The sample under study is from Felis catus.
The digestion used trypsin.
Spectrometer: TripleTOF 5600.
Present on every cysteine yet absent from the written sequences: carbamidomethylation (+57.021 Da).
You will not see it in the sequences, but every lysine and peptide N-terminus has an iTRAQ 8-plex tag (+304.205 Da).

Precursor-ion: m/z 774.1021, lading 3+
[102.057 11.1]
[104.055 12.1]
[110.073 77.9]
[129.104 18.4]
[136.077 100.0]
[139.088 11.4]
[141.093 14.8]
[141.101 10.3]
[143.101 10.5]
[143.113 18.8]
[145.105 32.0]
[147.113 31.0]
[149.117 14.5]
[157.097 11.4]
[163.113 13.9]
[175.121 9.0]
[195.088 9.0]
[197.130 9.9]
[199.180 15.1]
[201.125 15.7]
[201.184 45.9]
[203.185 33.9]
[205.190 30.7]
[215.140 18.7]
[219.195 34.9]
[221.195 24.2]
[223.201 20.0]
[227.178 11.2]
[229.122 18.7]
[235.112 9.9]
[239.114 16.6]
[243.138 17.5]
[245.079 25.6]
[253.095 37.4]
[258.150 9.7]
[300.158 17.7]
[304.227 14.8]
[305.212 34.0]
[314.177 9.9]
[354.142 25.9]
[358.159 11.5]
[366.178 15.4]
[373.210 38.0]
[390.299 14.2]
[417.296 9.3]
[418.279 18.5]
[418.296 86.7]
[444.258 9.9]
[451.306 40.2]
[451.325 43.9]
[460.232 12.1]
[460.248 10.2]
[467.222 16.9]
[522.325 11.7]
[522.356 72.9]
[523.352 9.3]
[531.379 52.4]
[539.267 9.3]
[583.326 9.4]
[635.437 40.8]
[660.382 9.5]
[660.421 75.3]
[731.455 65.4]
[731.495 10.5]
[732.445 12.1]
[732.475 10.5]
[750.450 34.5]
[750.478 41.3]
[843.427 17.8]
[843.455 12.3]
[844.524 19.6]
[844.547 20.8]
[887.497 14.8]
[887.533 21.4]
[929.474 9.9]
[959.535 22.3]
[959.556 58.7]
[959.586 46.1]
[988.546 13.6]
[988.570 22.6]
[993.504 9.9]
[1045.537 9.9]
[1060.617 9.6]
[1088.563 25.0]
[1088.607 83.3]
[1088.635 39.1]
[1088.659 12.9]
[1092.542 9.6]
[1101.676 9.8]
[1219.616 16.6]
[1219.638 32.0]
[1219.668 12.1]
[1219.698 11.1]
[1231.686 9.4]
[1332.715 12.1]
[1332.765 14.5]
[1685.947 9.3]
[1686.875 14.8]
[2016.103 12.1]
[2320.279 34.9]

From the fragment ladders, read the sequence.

Precursor neutral mass is 2319.284 Da (m/z 774.1021, charge state 3+).

y series, read from the C-terminus, beginning at water plus a proton (19.018):
y1 451.325: +432.307 = K(+304.21)
y2 522.356: +71.031 = A
y3 635.437: +113.081 = L/I
y4 750.478: +115.041 = D
y5 887.533: +137.055 = H
y6 988.570: +101.037 = T
The gap from the last y ion to the whole peptide (MH+) is 1331.72, which corresponds to a gap, not read here

With a proton (1.007) as the starting point, the b ladder from the N-terminus reads:
b1 418.296: +417.289 = L/I with the terminal +304.21
b2 531.379: +113.083 = L/I
b3 660.421: +129.042 = E
b4 731.455: +71.034 = A
b5 844.547: +113.092 = L/I
b6 959.586: +115.039 = D
b8 1219.668: +260.082 = a gap that fits E + M (order open)

Between the cleavages of b 1219.668 and y 988.570, by the precursor mass: 113.06 = L/I

Reading, N- to C-terminus: LLEALD{260.082}LTHDLAK (unresolved stretches are given as masses). I and L are not distinguished.

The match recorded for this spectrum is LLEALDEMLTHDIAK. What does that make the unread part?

- EM: calculated 260.083, observed 260.082
Calculated mass 2319.297 Da; observed 2319.284 Da.

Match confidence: near certain, 99%
Ion assignments: M immonium at 104.055, H immonium at 110.073, intact tag at 305.212, internal THD at 354.142, internal LDE at 358.159, internal HDI at 366.178, a(1) at 390.299, b(1) at 418.296, y(5)++ at 444.258, y(1) at 451.325, internal LTHD at 467.222, y(2) at 522.356, b(2) at 531.379, y(3) at 635.437, b(3) at 660.421, b(4) at 731.455, y(4)-H2O at 732.445, y(4) at 750.478, b(12)++ at 843.427, b(5) at 844.547, y(5) at 887.533, b(6) at 959.586, y(6) at 988.570, a(7) at 1060.617, b(7) at 1088.607, y(7) at 1101.676, b(8) at 1219.668, b(9) at 1332.715